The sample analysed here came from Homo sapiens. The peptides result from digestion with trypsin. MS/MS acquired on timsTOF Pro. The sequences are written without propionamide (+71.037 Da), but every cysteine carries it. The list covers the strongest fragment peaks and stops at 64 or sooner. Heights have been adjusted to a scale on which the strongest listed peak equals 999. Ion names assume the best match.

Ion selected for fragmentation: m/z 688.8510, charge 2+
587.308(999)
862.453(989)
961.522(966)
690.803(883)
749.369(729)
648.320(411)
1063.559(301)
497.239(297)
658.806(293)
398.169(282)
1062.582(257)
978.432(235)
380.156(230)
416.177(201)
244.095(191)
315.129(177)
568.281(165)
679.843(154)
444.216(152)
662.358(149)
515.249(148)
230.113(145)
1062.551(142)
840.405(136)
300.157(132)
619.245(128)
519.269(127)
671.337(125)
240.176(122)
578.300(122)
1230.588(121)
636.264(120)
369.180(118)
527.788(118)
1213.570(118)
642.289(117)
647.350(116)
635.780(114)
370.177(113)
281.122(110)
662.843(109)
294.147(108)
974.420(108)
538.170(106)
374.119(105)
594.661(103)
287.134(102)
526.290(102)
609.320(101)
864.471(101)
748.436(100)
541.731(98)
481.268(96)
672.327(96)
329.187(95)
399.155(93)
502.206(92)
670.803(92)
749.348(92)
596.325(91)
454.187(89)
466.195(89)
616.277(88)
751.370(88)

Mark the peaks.
519.269 y4; 648.320 y5; 749.369 y6; 862.453 y7; 961.522 y8; 481.268 y8 2+; 1062.582 y9; 315.129 b3; 416.177 b4; 515.249 b5; 1230.588 b11; 587.308 y10-NH3 2+; 398.169 b4-H2O; 399.155 b4-NH3; 497.239 b5-H2O; 840.405 b8-H2O; 1213.570 b11-NH3; 287.134 a3; 679.843 precursor-H2O 2+; 230.113 QT internal; 244.095 DQ internal; 374.119 EDE internal

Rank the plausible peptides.
ADQTVLTEDEKK
Reliability: almost certain, 99%

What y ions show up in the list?
y4, y5, y6, y7, y8 and y9.

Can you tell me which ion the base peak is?
That's y10-NH3 2+ at m/z 587.308, in other words the last 10 residues (QTVLTEDEKK), charge 2+ after loss of ammonia.